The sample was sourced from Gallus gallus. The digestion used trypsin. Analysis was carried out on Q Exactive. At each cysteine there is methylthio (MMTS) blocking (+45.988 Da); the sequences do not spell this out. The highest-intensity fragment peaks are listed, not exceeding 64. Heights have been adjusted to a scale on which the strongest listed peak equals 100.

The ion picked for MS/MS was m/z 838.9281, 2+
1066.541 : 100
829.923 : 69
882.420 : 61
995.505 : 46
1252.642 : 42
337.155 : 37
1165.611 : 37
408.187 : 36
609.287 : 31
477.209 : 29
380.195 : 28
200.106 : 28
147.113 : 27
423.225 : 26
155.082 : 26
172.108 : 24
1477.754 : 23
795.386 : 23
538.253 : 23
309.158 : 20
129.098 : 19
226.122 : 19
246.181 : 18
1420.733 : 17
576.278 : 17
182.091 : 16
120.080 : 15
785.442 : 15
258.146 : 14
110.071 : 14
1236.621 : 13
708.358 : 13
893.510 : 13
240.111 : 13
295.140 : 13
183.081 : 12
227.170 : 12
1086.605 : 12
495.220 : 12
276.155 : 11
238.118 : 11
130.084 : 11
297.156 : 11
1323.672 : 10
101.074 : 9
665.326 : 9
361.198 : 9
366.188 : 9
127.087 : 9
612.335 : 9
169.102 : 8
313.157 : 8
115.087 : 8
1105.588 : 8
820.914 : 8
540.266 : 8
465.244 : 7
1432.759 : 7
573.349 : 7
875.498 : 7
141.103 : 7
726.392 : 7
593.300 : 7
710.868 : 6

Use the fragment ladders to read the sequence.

The precursor's neutral mass is 1675.842 Da, given m/z 838.9281 and charge 2+.

y fragments, read from the C-terminus, starting with one water and one proton (19.018):
y1 147.113: +128.095 = K
y2 276.155: +129.042 = E
y3 423.225: +147.070 = F
y4 538.253: +115.028 = D
y5 609.287: +71.034 = A
y6 708.358: +99.071 = V
y7 795.386: +87.028 = S
y8 882.420: +87.034 = S
y9 995.505: +113.085 = L/I
y10 1066.541: +71.036 = A
y11 1165.611: +99.070 = V
y12 1252.642: +87.031 = S
y13 1323.672: +71.030 = A
y14 1420.733: +97.061 = P
y15 1477.754: +57.021 = G
Delta (MH+ - last y): 199.09 = a gap that may be A + Q (this step gives no order)

From these steps alone: <199.09>GPASVALSSVADFEK. Any L could be I.

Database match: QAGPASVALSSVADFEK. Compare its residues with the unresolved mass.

The gap of 199.09 is QA, calculated 199.096.
The whole peptide comes to 1675.842 Da, against 1675.842 measured.

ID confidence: confident
Annotated peaks:
ion	m/z
imm F	120.080
int(GP-28)	127.087
y1-17	130.084
y1	147.113
int(GP)	155.082
a2	172.108
b2-18	182.091
b2	200.106
y2-18	258.146
y2	276.155
int(AGPA)	297.156
b5-17	408.187
y3	423.225
b6-17	495.220
y4	538.253
b7-18	593.300
y5	609.287
b8-17	665.326
y6	708.358
y14(2+)	710.868
y7	795.386
precursor-18(2+)	829.923
y8	882.420
y9	995.505
y10	1066.541
y11	1165.611
b14-18	1236.621
y12	1252.642
y13	1323.672
y14	1420.733
y15	1477.754